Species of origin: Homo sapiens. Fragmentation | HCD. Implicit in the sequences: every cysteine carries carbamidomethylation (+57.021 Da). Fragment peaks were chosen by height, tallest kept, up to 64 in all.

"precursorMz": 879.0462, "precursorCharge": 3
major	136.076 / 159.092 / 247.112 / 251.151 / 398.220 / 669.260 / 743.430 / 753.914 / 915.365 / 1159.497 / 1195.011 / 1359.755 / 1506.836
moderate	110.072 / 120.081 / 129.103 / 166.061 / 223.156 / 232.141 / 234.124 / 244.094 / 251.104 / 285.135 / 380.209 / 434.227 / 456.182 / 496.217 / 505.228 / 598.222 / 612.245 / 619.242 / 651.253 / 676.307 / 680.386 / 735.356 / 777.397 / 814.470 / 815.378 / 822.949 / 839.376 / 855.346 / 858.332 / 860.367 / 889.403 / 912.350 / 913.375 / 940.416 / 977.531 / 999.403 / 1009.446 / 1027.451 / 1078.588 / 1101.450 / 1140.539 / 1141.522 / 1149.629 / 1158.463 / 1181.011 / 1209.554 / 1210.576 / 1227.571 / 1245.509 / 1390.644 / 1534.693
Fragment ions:
- y2, 247.112
- y9, 858.332
- y10, 915.365
- y11, 1101.450
- y12, 1158.463
- y13, 1245.509
- b5, 676.307
- b6, 839.376
- b7, 940.416
- b8, 1027.451
- b9, 1140.539
- b10, 1227.571
- b11, 1390.644
- b13, 1534.693
- b15 2+, 889.403
- b21 2+, 1159.497
- b22 2+, 1195.011
- b8-H2O, 1009.446
- b8-H2O 2+, 505.228
- b10-H2O, 1209.554
- Imm-H, 110.072
- Imm-F, 120.081
- Imm-Y, 136.076
- Imm-W, 159.092
Leading candidate: ERDQFYTSLSYSGWGGSSGHDAPM 99%
Modifications: none; Elemental formula: C114H159N31O40S; Monoisotopic mass: 2634.1081 Da; Neutral mass: 2634.117 Da; Residues the ladder does not order: E1-F5, G16-D21, P23-M24